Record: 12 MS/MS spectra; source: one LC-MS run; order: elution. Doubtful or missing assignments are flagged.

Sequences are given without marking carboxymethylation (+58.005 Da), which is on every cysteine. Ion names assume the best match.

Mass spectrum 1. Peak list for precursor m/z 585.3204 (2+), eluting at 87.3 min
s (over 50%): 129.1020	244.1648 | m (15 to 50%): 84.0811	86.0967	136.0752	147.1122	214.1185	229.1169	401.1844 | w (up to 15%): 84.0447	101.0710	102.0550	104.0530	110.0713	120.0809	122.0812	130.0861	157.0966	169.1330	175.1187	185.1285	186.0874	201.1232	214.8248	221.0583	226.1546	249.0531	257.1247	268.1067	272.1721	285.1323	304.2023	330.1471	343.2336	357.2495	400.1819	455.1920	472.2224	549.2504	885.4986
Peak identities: {"84.08": "Imm-K-NH3", "110.07": "Imm-H", "120.08": "Imm-F", "129.10": "y1-H2O", "130.09": "y1-NH3", "147.11": "y1", "285.13": "b2", "343.23": "y3", "885.50": "y9"}
Best hit: FHDSAVVAPVK, high
Elemental formula: C54H84N14O15 | Precursor mass error: +1.9 ppm | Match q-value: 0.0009 | Source protein: Microtubule associated protein 6 (MAP6, F6UHV8) | Precursor neutral mass: 1168.626 Da | Residues the ladder does not order: F1-H2, D3-A8, P9-V10

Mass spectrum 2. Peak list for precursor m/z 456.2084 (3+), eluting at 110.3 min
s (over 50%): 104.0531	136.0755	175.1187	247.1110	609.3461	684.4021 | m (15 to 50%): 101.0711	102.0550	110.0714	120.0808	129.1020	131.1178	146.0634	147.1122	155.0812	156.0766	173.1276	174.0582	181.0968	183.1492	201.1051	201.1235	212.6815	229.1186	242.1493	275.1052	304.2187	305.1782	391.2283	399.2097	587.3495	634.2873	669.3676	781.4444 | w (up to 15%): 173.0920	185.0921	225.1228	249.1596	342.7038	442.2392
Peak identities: {"102.06": "a1", "110.07": "Imm-H", "173.09": "a2", "175.12": "y1"}
Best hit: EAPDGCPDHVLR, low
Precursor neutral mass: 1365.603 Da

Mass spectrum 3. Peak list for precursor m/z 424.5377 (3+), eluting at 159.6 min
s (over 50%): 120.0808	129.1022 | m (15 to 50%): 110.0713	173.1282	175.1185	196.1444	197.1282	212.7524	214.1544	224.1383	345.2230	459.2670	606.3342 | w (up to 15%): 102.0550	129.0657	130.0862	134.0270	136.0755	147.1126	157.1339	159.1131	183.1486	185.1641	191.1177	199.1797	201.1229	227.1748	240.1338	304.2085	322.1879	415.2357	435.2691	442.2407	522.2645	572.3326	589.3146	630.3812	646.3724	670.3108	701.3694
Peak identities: {"102.06": "Imm-E", "110.07": "Imm-H", "129.10": "y1-H2O", "130.09": "y1-NH3", "134.03": "a1", "147.11": "y1", "670.31": "y6"}
Best hit: CDLVLDAAHEK, low
Precursor neutral mass: 1270.591 Da

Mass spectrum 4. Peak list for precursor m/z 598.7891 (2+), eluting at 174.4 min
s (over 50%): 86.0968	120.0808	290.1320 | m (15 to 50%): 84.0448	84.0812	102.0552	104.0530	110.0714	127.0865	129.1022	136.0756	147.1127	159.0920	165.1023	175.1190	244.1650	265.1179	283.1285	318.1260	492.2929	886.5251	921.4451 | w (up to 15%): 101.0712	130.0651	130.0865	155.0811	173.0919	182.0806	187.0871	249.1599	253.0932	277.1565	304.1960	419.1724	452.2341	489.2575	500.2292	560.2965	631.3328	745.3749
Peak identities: {"84.04": "Imm-E-H2O", "101.07": "Imm-Q", "102.06": "Imm-E", "120.08": "Imm-F", "175.12": "y1", "921.45": "y8"}
Best hit: FQGFNVAEER, low
Precursor neutral mass: 1195.564 Da

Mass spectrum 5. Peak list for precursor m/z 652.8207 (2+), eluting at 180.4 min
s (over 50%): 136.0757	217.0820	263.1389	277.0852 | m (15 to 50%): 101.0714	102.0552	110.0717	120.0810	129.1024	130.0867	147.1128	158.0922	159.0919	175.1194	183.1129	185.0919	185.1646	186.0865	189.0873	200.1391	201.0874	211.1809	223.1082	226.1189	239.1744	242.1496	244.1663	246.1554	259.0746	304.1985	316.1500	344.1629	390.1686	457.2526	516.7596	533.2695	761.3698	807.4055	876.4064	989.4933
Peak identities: {"102.06": "Imm-E", "158.09": "y1-NH3", "175.12": "y1", "189.09": "a2", "217.08": "b2", "246.16": "y2", "316.15": "b3", "344.16": "y3-NH3", "533.27": "y5", "761.37": "y7", "876.41": "y8", "989.49": "y9"}
Best hit: SEVIDDLATDAR, very high
Elemental formula: C53H89N15O23 | Precursor mass error: +1.0 ppm | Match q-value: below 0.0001 | Source protein: Sulfhydryl oxidase (GFER, U3EXV0) | Precursor neutral mass: 1303.627 Da | Residues the ladder does not order: S1-E2, D6-L7, A8-D10

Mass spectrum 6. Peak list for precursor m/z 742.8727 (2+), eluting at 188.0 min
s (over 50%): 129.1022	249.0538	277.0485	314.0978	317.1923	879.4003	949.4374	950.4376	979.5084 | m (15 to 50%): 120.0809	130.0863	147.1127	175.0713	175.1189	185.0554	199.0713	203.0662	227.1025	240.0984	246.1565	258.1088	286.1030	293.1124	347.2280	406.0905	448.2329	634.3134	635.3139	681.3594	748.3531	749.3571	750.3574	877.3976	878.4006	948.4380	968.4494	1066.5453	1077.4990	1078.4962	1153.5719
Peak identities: {"120.08": "Imm-F", "129.10": "y1-H2O", "130.09": "y1-NH3", "147.11": "y1", "950.44": "b8-H2O", "968.45": "b8"}
Best hit: GRYDSFIELQEK, low or EPSTPHRYREGR, very low
Precursor neutral mass: 1483.731 Da
Likely also present: DCEQAENWMAAR [z=2] - y1 175.12, y2 246.16, b2 277.05, y3 317.19, b3 406.09, y4 448.23, y5 634.31, y6 748.35, y7 877.40, y8 948.44

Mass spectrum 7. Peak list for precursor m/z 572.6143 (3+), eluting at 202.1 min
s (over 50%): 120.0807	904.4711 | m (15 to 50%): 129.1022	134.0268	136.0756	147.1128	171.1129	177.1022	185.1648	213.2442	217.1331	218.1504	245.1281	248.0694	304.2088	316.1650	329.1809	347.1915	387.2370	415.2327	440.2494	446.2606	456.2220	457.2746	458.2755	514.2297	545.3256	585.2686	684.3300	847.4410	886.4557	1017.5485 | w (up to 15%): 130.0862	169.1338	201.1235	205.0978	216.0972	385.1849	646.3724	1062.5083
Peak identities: {"120.08": "Imm-F", "129.10": "y1-H2O", "130.09": "y1-NH3", "147.11": "y1", "171.11": "y3(2+)", "248.07": "a2"}
Best hit: NCPFQLCSPIRPPK, low or EGENNKPREKSEGNK, very low
Precursor neutral mass: 1714.821 Da

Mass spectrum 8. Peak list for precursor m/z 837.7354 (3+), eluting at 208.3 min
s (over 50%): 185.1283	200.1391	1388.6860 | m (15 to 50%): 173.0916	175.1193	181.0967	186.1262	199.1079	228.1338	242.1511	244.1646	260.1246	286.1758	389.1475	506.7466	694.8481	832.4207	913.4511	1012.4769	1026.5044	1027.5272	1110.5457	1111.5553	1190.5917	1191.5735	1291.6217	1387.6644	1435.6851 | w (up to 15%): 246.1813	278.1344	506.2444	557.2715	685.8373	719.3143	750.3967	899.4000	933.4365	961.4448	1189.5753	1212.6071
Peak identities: {"200.14": "a2", "228.13": "b2", "246.18": "y2", "389.15": "b3", "719.31": "y6", "933.44": "y8", "961.44": "b16(2+)", "1435.69": "y12"}
Best hit: NICWGTQSKPLYETIEDNDVK, high
Elemental formula: C109H167N27O39S | Precursor mass error: +8.3 ppm | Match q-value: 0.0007 | Source protein: 28S ribosomal protein S30, mitochondrial (MRPS30, U3BYW7) | Precursor neutral mass: 2510.184 Da | Residues the ladder does not order: N1-I2, W4-K9, P10-E13, T14-I15, D17-D19, V20-K21

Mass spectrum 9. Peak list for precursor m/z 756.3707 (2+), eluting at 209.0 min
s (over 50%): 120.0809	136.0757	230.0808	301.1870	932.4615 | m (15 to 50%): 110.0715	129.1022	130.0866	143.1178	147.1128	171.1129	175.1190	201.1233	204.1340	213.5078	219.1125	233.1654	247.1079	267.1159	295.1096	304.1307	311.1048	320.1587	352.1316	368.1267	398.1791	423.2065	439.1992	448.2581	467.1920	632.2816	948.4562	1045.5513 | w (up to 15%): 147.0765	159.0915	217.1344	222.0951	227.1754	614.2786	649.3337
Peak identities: {"120.08": "Imm-F", "129.10": "y1-H2O", "130.09": "y1-NH3", "136.08": "Imm-Y", "147.11": "y1", "159.09": "Imm-W", "204.13": "y2", "247.11": "b2-CH4SO", "301.19": "y3", "304.13": "b3-CH4SO", "311.10": "b2", "320.16": "int YGV", "368.13": "b3", "398.18": "int PWN", "439.20": "a4", "448.26": "y4", "467.19": "b4", "632.28": "int PWNSF", "649.33": "y6", "932.46": "y8", "1045.55": "y9"}
Best hit: M[+15.9949]YGVLPWNSFPGK, very high
Elemental formula: C72H102N16O18S | Precursor mass error: -0.7 ppm | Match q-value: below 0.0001 | Source protein: Myelin proteolipid protein (PLP1, A0A8I3WNS3) | Precursor neutral mass: 1510.727 Da | Residues the ladder does not order: M1-Y2, P6-W7, N8-S9

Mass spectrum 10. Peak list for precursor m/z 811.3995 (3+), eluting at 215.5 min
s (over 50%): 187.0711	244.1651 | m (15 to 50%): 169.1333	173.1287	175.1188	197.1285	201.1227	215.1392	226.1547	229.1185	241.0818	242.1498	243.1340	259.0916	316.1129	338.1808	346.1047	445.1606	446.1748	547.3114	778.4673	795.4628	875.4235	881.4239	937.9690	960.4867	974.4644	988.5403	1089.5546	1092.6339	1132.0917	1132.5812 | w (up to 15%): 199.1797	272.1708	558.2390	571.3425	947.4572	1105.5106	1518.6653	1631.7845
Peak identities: {"187.07": "b2", "226.15": "y2-H2O", "244.17": "y2", "316.11": "b3", "445.16": "b4", "558.24": "b5", "881.42": "y15(2+)", "937.97": "y16(2+)", "960.49": "y8"}
Best hit: GEEEIISVLDYSHCSLQQVPK, high
Elemental formula: C105H166N26O38S | Precursor mass error: +7.8 ppm | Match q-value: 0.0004 | Precursor neutral mass: 2431.177 Da | Residues the ladder does not order: G1-E2, S7-H13, C14-V19, P20-K21

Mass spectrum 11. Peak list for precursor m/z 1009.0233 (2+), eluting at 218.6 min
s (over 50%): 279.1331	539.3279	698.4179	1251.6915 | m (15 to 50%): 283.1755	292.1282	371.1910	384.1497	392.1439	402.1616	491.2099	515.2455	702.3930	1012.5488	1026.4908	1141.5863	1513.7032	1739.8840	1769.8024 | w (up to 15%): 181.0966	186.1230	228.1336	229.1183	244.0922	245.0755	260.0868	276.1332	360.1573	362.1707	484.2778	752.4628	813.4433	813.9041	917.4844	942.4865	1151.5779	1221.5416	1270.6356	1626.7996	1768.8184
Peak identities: {"362.17": "b3", "491.21": "b4", "698.42": "y6", "813.44": "y7", "942.49": "y8", "1251.69": "y11"}
Best hit: VFDEFQPLVEDPQNLVK, high
Elemental formula: C93H141N21O29 | Precursor mass error: +5.8 ppm | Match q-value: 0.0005 | Source protein: Albumin (ALB, F7CSG0) | Precursor neutral mass: 2016.032 Da | Residues the ladder does not order: V1-D3, F5-Q6, P7-V9, P12-K17
Likely also present: SGDAAIVEMVPGKPMCVESFSQYPPLGR [z=3] - b3 260.09, b5 402.16, b6 515.25, y5 539.33, y6 702.39, y8 917.48, y10 1151.58

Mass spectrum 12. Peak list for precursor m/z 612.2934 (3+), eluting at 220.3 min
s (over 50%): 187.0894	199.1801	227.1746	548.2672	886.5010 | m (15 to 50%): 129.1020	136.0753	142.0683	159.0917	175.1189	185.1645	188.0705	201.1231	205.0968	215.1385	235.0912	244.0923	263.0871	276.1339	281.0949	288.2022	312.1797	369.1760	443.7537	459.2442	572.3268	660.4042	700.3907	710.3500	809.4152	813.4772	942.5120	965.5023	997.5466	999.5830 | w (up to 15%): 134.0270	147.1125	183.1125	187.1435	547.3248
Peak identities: {"175.12": "y1", "235.09": "a2", "263.09": "b2", "312.18": "y2", "459.24": "y3", "572.33": "y4", "700.39": "y5", "813.48": "y6", "942.51": "y7"}
Best hit: MMLDQCLELQLFHR, very high
Elemental formula: C79H127N21O23S3 | Precursor mass error: +0.4 ppm | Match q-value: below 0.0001 | Source protein: Spectrin alpha chain, non-erythrocytic 1 (SPTAN1, F7AZ46) | Precursor neutral mass: 1833.858 Da | Residues the ladder does not order: L3-L7

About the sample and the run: The study's record names Callithrix jacchus and Mus musculus. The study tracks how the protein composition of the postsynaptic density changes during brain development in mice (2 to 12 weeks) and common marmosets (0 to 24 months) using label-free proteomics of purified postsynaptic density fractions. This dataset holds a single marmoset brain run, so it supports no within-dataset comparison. Peptides were generated by digestion with trypsin. Instrument: Q Exactive HF-X (fragmentation by HCD).